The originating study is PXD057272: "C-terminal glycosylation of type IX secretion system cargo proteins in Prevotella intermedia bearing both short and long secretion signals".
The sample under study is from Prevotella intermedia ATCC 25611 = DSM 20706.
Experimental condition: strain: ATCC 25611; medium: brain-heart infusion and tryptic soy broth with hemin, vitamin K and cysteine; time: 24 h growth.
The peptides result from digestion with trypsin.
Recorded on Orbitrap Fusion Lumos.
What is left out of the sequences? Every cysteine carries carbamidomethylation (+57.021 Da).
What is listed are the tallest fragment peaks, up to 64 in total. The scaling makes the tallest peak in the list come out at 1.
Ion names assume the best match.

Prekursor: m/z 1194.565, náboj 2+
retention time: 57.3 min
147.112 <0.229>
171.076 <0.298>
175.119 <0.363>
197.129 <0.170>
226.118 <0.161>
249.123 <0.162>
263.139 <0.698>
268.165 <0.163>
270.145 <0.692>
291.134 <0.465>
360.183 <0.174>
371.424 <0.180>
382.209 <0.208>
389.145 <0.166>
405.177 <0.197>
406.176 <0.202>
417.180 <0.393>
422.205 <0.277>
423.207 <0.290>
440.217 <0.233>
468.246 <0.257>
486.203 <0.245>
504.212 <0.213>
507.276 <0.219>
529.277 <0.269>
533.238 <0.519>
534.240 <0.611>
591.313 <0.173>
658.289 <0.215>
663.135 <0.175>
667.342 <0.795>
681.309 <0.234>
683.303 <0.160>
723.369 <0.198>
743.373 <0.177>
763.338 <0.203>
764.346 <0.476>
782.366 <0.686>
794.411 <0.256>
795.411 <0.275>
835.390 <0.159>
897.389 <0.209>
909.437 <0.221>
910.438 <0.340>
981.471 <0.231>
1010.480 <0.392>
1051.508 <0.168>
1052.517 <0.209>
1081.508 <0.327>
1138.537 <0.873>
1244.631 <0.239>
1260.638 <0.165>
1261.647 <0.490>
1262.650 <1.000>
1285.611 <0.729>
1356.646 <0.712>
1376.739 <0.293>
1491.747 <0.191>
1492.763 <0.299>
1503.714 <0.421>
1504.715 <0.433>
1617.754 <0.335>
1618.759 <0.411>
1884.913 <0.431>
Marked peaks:
y1+ +R	175.119
y5+	667.342
y6+ +D	782.366
y7+ +D	897.389
y8+ +I	1010.480
y9+ +A	1081.508
y10+ +G	1138.537
y11+ +F	1285.611
y12+ +A	1356.646
y13+ +F	1503.714
y14+ +N	1617.754
y17+ +PGL	1884.913
b2+ +[Delta:H(2)C(2)]-SG	171.076
b3+ +V	270.145
b4+ +M[Oxidation]	417.180
b5+ +S	504.212
b7+ +PG	658.289
b5-CH4SO+	440.217
b5-H2O+	486.203
int(PGL)	268.165
int(PGLN)	382.209
int(PGLNF)	529.277
y13+ M+1	1504.715
y14+ M+1	1618.759
Suggested sequence: [Delta:H(2)C(2)]-SGVM[Oxidation]SPGLNFAFGAIDDSYIER
Certainty: fairly high
Theoretical neutral mass: 2387.1104 Da
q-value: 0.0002
Precursor neutral mass: 2387.115 Da
Order not shown by the fragments: S1-G2, P6-G7, S18-E21